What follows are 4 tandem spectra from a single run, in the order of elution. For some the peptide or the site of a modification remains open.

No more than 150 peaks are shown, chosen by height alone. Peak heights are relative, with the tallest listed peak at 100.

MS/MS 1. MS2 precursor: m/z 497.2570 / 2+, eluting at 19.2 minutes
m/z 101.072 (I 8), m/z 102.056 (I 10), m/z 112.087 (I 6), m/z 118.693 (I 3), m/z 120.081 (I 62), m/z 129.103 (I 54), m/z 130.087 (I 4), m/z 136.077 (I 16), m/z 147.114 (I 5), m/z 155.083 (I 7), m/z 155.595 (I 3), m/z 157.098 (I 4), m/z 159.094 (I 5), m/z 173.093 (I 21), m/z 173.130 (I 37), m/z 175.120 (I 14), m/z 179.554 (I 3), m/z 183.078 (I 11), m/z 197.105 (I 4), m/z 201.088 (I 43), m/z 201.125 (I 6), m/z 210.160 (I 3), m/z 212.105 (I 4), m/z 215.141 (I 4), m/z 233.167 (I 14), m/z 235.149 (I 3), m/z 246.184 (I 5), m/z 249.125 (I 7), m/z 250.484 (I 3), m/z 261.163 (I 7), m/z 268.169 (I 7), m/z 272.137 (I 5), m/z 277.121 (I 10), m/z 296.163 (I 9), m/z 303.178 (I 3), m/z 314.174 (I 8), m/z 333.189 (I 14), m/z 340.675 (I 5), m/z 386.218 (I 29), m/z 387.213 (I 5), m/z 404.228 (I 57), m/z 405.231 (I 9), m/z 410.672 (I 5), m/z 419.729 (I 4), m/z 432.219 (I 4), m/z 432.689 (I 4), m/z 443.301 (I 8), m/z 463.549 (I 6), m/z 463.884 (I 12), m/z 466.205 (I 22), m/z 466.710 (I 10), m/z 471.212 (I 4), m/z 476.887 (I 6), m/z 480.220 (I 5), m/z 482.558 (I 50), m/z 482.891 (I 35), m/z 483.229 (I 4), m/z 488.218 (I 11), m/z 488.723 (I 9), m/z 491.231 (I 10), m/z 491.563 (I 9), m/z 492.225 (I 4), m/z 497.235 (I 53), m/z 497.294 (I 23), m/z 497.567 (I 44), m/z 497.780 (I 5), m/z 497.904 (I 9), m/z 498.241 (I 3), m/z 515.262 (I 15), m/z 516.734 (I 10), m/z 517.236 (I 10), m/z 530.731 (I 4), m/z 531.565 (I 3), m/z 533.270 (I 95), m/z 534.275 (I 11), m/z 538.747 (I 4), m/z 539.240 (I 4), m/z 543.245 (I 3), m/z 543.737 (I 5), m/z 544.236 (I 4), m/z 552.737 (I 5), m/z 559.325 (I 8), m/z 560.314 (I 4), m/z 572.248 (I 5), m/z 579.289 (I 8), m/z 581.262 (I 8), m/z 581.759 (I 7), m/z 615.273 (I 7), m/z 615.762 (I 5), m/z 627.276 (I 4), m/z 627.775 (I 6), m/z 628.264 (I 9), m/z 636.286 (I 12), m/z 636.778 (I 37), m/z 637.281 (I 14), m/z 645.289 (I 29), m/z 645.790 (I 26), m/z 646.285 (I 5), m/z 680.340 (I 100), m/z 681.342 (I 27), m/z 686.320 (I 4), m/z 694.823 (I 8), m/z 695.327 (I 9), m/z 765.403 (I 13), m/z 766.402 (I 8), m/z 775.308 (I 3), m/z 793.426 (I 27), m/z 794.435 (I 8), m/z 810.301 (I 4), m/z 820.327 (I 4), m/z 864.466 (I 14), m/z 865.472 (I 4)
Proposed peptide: EALFEAGRT, probability 95%
Monoisotopic mass: 992.4927 Da
Mass error: +6.8 ppm
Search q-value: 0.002
From protein: Chemotaxis protein CheA (C3Y92_11455, A0A4V0YQX3)
Ion assignments: 333.19 y3 | 404.23 y4 | 533.27 y5 | 680.34 y6 | 340.68 y6++ | 793.43 y7 | 864.47 y8 | 201.09 b2 | 314.17 b3 | 386.22 y4-H2O | 515.26 y5-H2O | 183.08 b2-H2O | 296.16 b3-H2O | 102.06 a1 | 173.09 a2 | 233.17 LF-CO internal | 249.13 FE-CO internal | 261.16 LF internal | 277.12 FE internal | 112.09 imm R-NH3 | 120.08 imm F | 405.23 y4 13C | 534.28 y5 13C | 681.34 y6 13C | 794.44 y7 13C | 865.47 y8 13C

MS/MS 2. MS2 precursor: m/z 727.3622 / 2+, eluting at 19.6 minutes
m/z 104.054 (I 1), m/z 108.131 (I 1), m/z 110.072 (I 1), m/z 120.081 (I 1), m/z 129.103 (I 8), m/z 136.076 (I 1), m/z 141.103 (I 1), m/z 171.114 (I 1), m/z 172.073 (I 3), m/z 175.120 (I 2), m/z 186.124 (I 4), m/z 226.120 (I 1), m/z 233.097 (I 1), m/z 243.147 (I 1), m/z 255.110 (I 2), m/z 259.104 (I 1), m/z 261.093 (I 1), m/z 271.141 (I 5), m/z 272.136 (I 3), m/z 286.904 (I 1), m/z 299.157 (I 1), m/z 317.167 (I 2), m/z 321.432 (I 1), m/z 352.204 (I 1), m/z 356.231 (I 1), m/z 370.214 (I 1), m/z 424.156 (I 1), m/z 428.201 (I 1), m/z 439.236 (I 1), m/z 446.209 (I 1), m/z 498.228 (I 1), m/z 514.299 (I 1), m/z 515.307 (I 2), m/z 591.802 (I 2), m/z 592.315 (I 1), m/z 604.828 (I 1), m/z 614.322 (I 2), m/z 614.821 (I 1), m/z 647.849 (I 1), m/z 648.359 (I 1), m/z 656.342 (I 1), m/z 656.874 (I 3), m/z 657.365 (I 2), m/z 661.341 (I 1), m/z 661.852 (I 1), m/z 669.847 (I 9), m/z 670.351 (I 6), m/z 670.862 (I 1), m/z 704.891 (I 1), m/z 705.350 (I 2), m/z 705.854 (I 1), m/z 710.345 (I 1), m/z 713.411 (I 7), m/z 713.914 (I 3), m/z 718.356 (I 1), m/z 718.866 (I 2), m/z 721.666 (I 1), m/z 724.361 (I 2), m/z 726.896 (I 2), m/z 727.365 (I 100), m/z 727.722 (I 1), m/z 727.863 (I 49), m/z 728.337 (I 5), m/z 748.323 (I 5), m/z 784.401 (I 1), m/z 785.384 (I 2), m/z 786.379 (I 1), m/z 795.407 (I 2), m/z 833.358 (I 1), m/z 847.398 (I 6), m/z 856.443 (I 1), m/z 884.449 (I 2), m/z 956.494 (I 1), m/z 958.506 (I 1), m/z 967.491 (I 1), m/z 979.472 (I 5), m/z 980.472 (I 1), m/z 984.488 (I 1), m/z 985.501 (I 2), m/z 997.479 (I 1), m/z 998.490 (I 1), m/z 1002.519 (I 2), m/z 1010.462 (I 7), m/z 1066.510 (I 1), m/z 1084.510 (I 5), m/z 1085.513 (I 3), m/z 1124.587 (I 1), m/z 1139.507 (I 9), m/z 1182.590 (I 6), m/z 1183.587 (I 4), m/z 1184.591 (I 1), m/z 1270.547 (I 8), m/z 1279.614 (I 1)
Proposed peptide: DRPETALMTTYR, probability 75%
Ion assignments: 175.12 y1 | 439.24 y3 | 784.40 y6 | 956.49 y8 | 1182.59 y10 | 591.80 y10++ | 669.85 y11++ | 272.14 b2 | 498.23 b4 | 1279.61 b11 | 661.34 y11-NH3++ | 255.11 b2-NH3 | 997.48 b9-H2O | 718.36 prec-H2O++ | 727.37 prec++ | 104.05 imm M | 136.08 imm Y | 670.35 y11++ 13C | 727.86 prec++ 13C | 998.49 b9-H2O 13C | 1183.59 y10 13C | 1184.59 y10 13C2

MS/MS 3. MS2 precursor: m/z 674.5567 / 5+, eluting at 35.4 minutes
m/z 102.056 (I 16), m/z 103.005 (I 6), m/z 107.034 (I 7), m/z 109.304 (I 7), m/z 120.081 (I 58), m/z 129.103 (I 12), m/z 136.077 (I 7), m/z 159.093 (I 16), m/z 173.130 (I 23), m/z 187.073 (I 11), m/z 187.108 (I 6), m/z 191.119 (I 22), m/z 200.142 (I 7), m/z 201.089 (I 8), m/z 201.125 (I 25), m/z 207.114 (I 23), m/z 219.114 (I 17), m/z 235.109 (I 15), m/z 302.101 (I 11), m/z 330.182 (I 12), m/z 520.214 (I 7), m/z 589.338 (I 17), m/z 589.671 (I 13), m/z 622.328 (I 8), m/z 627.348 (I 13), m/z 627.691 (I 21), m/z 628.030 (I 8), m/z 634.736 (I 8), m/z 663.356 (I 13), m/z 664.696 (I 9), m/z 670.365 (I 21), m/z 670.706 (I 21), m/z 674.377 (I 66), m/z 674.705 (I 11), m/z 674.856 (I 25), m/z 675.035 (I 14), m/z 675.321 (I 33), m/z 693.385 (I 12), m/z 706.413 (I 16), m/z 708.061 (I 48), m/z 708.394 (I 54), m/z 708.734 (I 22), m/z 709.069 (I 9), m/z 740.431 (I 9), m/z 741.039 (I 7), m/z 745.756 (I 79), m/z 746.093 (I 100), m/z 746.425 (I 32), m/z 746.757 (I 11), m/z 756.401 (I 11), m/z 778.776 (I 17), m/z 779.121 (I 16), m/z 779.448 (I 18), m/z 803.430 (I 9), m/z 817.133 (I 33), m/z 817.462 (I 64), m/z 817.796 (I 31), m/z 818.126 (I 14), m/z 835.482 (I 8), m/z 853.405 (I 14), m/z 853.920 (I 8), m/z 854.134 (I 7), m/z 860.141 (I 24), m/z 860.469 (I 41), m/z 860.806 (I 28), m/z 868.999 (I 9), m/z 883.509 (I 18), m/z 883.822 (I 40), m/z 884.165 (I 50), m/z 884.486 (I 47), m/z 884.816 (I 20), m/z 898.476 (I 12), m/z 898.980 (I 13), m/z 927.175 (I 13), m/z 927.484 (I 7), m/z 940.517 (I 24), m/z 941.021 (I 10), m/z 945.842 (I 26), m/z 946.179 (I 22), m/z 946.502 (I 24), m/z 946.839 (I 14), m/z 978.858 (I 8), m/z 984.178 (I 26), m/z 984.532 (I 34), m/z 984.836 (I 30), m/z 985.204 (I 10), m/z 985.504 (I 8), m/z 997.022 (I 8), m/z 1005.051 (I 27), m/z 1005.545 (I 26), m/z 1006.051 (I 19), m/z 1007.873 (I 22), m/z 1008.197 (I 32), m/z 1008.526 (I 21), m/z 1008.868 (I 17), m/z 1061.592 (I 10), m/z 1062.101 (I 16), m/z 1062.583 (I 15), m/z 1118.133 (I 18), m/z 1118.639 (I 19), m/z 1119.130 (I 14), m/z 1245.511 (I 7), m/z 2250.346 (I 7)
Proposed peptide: LSFADGEAEDVLLENPEKTLEREIAQKPAR, probability 90%
Monoisotopic mass: 3367.7260 Da
Mass error: +6.3 ppm
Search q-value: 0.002
From protein: L-glutamate gamma-semialdehyde dehydrogenase (C3Y92_01280, A0A4V0YQD7)
Ion assignments: 706.41 y12++ | 883.51 y15++ | 589.34 y15+++ | 940.52 y16++ | 627.35 y16+++ | 1005.05 y17++ | 670.37 y17+++ | 1061.59 y18++ | 708.06 y18+++ | 1118.13 y19++ | 745.76 y19+++ | 778.78 y20+++ | 817.13 y21+++ | 860.14 y22+++ | 883.82 y23+++ | 945.84 y25+++ | 984.18 y26+++ | 1007.87 y27+++ | 201.13 b2 | 330.18 b3-H2O | 173.13 a2 | 187.07 AD internal | 191.12 FA-CO internal | 201.09 EA internal | 207.11 SF-CO internal | 219.11 FA internal | 235.11 SF internal | 302.10 DGE internal | 102.06 imm E | 120.08 imm F | 589.67 y15+++ 13C | 670.71 y17+++ 13C | 708.39 y18+++ 13C | 708.73 y18+++ 13C2 | 709.07 y18+++ 13C3 | 746.09 y19+++ 13C | 746.43 y19+++ 13C2 | 746.76 y19+++ 13C3 | 817.46 y21+++ 13C | 817.80 y21+++ 13C2 | 818.13 y21+++ 13C3 | 860.47 y22+++ 13C | 860.81 y22+++ 13C2 | 941.02 y16++ 13C | 946.18 y25+++ 13C | 1005.55 y17++ 13C | 1006.05 y17++ 13C2 | 1062.10 y18++ 13C | 1118.64 y19++ 13C

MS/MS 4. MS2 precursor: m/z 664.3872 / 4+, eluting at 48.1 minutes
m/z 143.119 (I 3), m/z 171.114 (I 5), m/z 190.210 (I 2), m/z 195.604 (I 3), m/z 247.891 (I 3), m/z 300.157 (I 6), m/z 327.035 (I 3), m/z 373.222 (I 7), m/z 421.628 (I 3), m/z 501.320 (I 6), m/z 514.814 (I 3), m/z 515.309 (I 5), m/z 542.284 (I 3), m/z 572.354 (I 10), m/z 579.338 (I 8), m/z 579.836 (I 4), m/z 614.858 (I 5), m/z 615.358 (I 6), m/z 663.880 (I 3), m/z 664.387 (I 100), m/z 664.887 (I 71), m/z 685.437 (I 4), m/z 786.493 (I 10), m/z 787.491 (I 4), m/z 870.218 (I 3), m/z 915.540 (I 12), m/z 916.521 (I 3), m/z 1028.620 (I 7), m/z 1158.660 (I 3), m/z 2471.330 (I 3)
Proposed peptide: LGAPNTADIVFGIIMIGLILEATRR, probability 60%
Ion assignments: 373.22 y6++ | 1028.62 y9 | 514.81 y9++ | 1158.66 y21++ | 171.11 b2 | 143.12 a2 | 664.39 prec++++ | 300.16 ADI internal

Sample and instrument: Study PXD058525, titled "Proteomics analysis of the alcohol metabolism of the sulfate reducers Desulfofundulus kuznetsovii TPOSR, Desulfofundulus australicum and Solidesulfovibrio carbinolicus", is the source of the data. Sample conditions: material: cells; genotype: wild type; treatment: electron donor: ethanol; dose: 20 mM; medium: sulfate basal medium with cobalt and vitamin B12; time: mid-exponential phase. The protease used was trypsin. Instrument: Orbitrap Exploris 480, HCD.